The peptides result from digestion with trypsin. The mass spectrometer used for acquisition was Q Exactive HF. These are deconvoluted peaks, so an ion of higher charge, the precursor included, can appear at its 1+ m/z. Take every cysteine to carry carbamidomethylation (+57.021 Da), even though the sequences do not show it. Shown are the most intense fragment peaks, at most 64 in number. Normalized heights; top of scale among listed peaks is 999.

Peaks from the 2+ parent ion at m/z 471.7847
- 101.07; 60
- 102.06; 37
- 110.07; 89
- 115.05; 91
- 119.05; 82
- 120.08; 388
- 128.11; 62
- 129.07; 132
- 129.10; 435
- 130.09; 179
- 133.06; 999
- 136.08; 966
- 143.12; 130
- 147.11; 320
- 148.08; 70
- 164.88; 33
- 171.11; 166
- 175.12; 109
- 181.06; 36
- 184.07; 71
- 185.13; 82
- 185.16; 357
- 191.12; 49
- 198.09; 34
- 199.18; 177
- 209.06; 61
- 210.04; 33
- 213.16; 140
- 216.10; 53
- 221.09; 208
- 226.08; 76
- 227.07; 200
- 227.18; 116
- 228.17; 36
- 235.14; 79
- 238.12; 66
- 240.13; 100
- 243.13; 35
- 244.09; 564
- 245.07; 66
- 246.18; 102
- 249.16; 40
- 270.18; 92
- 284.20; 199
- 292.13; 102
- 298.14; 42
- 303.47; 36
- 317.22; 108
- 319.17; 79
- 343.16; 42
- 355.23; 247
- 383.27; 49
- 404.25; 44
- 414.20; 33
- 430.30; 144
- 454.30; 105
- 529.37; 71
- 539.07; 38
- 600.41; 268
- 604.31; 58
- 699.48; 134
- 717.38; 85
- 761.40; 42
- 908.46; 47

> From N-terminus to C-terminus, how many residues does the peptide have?
Its length is 9 residues.

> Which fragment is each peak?
y1 = 147.11, y2 = 246.18, y3 = 317.22, y4 = 430.30, y5 = 529.37, y6 = 600.41, y7 = 699.48, b2 = 244.09, b3 = 343.16, b4 = 414.20, y1-H2O = 129.10, y1-NH3 = 130.09, y2-H2O = 228.17, b2-H2O = 226.08, b2-NH3 = 227.07, a2 = 216.10, int. VAV = 270.18, int. AVL = 284.20, int. AVLA = 355.23, imm(Q) = 101.07

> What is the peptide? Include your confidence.
DQVAVLAVK
Confidence: very strong

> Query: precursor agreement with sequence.
The calculated m/z comes out at 471.7846, for an error of +0.3 ppm.

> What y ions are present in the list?
y1, y2, y3, y4, y5, y6 and y7.

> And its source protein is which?
ATP synthase subunit b (atpF, Q0K5M3), residues 122 to 130.

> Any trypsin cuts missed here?
It has none.